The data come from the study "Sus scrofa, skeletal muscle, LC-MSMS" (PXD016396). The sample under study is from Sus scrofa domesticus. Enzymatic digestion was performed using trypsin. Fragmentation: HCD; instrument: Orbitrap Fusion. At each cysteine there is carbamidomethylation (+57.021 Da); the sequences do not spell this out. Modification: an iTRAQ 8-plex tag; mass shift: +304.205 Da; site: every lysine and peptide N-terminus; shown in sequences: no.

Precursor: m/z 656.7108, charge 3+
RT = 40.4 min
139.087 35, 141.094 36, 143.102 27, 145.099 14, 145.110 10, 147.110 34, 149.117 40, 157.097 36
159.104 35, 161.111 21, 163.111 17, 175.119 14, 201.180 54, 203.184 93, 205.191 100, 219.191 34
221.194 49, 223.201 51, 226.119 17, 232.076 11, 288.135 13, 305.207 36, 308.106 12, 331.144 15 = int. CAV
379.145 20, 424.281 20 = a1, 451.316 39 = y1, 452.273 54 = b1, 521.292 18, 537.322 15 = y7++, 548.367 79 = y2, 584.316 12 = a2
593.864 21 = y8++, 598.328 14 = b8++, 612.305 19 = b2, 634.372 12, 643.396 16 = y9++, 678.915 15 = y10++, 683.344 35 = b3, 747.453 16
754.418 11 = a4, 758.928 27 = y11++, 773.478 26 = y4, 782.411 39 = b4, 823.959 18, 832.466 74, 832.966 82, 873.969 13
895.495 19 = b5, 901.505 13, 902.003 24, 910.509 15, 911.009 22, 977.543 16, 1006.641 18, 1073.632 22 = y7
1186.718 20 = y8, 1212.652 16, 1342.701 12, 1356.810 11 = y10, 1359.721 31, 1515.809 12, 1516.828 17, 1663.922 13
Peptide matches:
1. FCAVISGRPQPK, 0.99
Modifications: only the fixed ones
Theoretical neutral mass: 1967.1236 Da
Error: -6.6 ppm
Intensity explained: 30%
Bonds covered: 8 of 11
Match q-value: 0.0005
Order not shown by the fragments: S6-R8, P9-Q10